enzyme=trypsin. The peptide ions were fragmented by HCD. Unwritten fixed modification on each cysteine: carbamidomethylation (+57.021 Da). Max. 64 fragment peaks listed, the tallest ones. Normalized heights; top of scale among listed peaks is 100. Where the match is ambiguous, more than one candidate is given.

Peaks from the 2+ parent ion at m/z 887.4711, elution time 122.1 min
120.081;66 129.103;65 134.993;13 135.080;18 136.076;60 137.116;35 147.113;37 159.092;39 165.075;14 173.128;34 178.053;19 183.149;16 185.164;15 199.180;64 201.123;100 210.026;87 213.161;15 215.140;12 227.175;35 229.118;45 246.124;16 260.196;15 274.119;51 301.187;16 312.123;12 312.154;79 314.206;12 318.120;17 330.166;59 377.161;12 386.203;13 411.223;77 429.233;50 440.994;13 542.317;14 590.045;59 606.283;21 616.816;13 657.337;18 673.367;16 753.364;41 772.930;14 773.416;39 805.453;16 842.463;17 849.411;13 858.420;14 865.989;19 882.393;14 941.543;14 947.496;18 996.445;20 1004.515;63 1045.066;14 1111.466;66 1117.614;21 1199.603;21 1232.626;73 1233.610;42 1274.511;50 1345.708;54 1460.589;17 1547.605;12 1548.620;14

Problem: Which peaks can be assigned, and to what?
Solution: y1 +K 147.113, y2 +L 260.196, y9 947.496, y10 +G 1004.515, y12 +DL 1232.626, y12^2+ 616.816, y13 +L 1345.708, y15^2+ +TV 773.416, b2 +DI 229.118, b3 +T 330.166, b4 +V 429.233, b5 +L 542.317, b6 +D 657.337, y1-H2O 129.103, b3-H2O 312.154, b4-H2O 411.223, a2 201.123, int(ITV) 314.206

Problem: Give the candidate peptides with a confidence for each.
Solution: DITVLDLGCGKGGDLLK
Certainty: almost certain, 99%
Competing matches: none close

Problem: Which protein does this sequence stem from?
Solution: mRNA cap guanine-N(7) methyltransferase (RNMT, O43148), residues 198 to 214.